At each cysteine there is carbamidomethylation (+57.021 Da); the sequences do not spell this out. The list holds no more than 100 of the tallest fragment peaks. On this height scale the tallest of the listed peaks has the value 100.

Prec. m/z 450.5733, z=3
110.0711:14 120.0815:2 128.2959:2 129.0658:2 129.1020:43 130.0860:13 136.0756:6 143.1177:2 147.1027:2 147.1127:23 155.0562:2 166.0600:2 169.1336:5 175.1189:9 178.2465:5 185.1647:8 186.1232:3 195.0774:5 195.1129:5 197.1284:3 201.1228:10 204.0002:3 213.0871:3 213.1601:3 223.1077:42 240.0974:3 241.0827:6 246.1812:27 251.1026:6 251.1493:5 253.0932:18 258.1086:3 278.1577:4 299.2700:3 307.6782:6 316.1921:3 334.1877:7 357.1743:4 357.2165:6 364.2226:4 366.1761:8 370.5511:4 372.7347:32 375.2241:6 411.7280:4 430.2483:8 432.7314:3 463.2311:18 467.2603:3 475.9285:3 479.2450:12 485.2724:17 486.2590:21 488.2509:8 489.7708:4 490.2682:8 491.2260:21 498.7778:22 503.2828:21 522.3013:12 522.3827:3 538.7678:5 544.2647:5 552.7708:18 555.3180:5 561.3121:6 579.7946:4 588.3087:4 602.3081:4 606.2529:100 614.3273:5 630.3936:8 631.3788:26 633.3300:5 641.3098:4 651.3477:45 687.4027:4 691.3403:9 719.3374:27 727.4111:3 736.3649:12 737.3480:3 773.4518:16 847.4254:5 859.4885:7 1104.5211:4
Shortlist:
- (-17.03)-QELHDLKQEVK, probability 99%
Modifications: cyclisation to pyroglutamate on the N-terminus | Molecular formula: C59H96N16O20 | Calculated mass: 1348.6987 Da | Error: -0.5 ppm | Share of listed intensity explained: 66% | Cleavages seen: 9 of 10 | Protein's organism: Caenorhabditis elegans | Order taken from the database: Q1-E2
Fragment ions:
- y1, 147.11
- y2, 246.18
- y3, 375.22
- y4, 503.28
- y5, 631.38
- y5(2+), 316.19
- y6(2+), 372.73
- y7, 859.49
- y7(2+), 430.25
- y8(2+), 498.78
- y9(2+), 555.32
- y9(3+), 370.55
- b2, 241.08
- b4, 491.23
- b5, 606.25
- b6, 719.34
- b7, 847.43
- b8(2+), 488.25
- b9(2+), 552.77
- b10(2+), 602.31
- y1-H2O, 129.10
- y1-NH3, 130.09
- y3-H2O, 357.22
- y4-H2O, 485.27
- y4-NH3, 486.26
- y5-NH3(2+), 307.68
- y6-NH3(2+), 364.22
- y8-H2O(2+), 489.77
- y8-NH3(2+), 490.27
- b8-H2O(2+), 479.25
- a2, 213.09
- a4, 463.23
- a6, 691.34
- internal-QE-H2O, 240.10
- internal-LH, 251.15
- internal-HD, 253.09
- internal-QE, 258.11
- internal-QEV, 357.17
- internal-LHD, 366.18
- immonium H, 110.07

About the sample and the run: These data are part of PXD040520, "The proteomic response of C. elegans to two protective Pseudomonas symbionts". The material is from Caenorhabditis elegans. About 1,500 worms per replicate were lysed with SDS/guanidinium buffer, sonicated with glass beads, reduced, alkylated and digested by SP3. Label-free DDA HCD nanoLC-MS/MS used a 2 h gradient on a 50 cm C18 column with an Orbitrap Fusion Lumos. Sample conditions: material: whole body; genotype: wild type; treatment: Escherichia coli OP50 (control); time: 12 h post L4 (young adult); medium: peptone-free medium plates. Protein digestion was performed with trypsin. How were the spectra acquired? On Orbitrap Fusion Lumos, using HCD.